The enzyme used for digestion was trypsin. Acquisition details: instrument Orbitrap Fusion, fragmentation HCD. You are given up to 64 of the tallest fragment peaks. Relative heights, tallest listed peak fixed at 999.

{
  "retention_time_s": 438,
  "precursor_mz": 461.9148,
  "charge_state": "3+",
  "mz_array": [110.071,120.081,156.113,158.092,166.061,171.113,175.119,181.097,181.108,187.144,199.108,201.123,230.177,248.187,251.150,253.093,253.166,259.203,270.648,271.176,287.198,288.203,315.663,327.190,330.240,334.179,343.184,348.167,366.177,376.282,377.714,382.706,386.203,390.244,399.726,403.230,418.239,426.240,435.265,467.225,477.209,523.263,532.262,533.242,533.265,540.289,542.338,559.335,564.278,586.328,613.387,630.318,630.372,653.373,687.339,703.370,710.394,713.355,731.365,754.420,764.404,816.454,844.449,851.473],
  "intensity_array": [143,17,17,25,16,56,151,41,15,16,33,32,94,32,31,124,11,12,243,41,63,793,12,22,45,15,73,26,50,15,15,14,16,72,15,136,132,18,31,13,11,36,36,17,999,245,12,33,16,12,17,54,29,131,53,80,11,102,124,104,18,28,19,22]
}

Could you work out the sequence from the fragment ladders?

The precursor at m/z 461.9148 with charge 3+ has a neutral mass of 1382.723 Da.

Stepping through the y ions from the C-terminus, beginning from water plus a proton (19.018):
y1 175.119: +156.101 = R
y2 288.203: +113.084 = L/I
y3 403.230: +115.027 = D
y4 540.289: +137.059 = H
y5 653.373: +113.084 = L/I
y6 754.420: +101.047 = T
y7 851.473: +97.053 = P
Remainder from the last y ion to MH+: 532.26 = unidentified residues

For the b series, read from the N-terminus and start from a proton (1.007):
b? 630.318: +629.311 = unidentified residues
b? 731.365: +101.047 = T
b? 844.449: +113.084 = L/I

So far the sequence reads [gap 532.26]PTLHDLR, with masses in place of the unread parts. Any L could be I.

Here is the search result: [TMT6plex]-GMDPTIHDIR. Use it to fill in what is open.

The gap of 532.26 is [TMT6plex]-GMD, calculated 532.252.
Whole peptide: calculated 1382.718 Da, measured 1382.723.

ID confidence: very high, 99%
Explained peaks:
- immonium H, 110.071
- y1-NH3, 158.092
- internal-PT-CO, 171.113
- y1, 175.119
- internal-PT-H2O, 181.097
- internal-PT, 199.108
- internal-IH, 251.150
- internal-HD, 253.093
- y4++, 270.648
- y2-NH3, 271.176
- y2, 288.203
- y5++, 327.190
- internal-IHD, 366.177
- y6++, 377.714
- y3-NH3, 386.203
- y3, 403.230
- y7++, 426.240
- internal-TIHD, 467.225
- y4-NH3, 523.263
- y4, 540.289
- internal-PTIHD, 564.278
- b4, 630.318
- y5, 653.373
- b5-H2O, 713.355
- b5, 731.365
- y6, 754.420
- a6, 816.454
- b6, 844.449
- y7, 851.473